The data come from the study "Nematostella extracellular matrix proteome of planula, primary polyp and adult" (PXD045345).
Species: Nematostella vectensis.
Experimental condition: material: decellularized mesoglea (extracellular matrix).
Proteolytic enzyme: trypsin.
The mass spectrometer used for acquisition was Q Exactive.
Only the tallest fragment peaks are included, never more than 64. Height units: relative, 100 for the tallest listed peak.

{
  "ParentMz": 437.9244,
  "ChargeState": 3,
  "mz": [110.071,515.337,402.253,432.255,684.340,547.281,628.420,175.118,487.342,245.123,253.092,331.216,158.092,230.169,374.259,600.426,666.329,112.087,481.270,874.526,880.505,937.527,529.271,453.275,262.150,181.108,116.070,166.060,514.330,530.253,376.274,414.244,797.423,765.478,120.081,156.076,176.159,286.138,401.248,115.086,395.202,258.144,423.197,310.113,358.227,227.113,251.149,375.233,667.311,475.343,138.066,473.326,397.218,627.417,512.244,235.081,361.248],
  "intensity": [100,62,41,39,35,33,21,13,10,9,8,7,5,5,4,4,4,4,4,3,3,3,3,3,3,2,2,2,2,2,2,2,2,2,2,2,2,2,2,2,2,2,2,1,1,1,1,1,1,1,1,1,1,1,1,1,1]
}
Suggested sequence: [+229.1629]-TALIHDGLSR
Confidence: very strong
Modified residues: a TMT 6/10/11-plex tag on the N-terminus; Molecular formula: C54[13C]4H99N16[15N]O17; Error: +0.3 ppm; Share of listed intensity explained: 91%; Bond coverage: 9 of 9; Protein's organism: Nematostella vectensis; Precursor neutral mass: 1310.751 Da
Peak labels: 175.12 (y1 +R), 262.15 (y2 +S), 375.23 (y3 +L), 432.26 (y4 +G), 547.28 (y5 +D), 684.34 (y6 +H), 797.42 (y7 +I), 331.22 (b1 +[+229.1629]-T), 402.25 (b2 +A), 515.34 (b3 +L), 628.42 (b4 +I), 765.48 (b5 +H), 880.51 (b6 +D), 937.53 (b7 +G), 158.09 (y1-NH3), 245.12 (y2-NH3), 414.24 (y4-H2O), 529.27 (y5-H2O), 530.25 (y5-NH3), 666.33 (y6-H2O), 667.31 (y6-NH3), 374.26 (a2), 487.34 (a3), 600.43 (a4), 251.15 (internal IH), 253.09 (internal HD), 258.14 (internal GLS), 286.14 (internal DGL), 310.11 (internal HDG), 423.20 (internal IHDG), 110.07 (immonium H), 112.09 (immonium R-NH3), 230.17 (intact tag)